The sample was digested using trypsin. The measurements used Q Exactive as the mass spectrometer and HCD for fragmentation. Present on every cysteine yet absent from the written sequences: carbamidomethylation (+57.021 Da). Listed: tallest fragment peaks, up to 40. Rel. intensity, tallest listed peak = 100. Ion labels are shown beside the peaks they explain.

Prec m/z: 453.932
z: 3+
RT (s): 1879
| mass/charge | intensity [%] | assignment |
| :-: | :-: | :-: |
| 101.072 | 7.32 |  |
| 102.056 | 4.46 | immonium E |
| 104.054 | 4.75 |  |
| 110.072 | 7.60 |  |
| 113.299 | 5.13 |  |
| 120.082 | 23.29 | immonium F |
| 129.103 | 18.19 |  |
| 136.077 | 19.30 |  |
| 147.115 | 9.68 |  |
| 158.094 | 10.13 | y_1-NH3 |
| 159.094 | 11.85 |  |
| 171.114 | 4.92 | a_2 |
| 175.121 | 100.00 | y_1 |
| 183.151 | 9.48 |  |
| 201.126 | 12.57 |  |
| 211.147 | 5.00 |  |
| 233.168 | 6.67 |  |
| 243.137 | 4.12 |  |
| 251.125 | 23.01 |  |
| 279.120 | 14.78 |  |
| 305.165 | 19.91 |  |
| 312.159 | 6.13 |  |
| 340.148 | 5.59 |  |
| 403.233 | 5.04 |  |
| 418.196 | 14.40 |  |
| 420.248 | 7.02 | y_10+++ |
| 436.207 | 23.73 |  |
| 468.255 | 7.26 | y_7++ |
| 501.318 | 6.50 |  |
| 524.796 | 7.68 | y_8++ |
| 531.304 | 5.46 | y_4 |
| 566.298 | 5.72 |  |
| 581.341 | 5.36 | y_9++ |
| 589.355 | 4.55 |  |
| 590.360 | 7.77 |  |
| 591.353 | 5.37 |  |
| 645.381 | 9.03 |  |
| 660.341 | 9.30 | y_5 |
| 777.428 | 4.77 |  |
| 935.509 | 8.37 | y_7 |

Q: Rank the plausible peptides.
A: TPIIFKEENLR 99%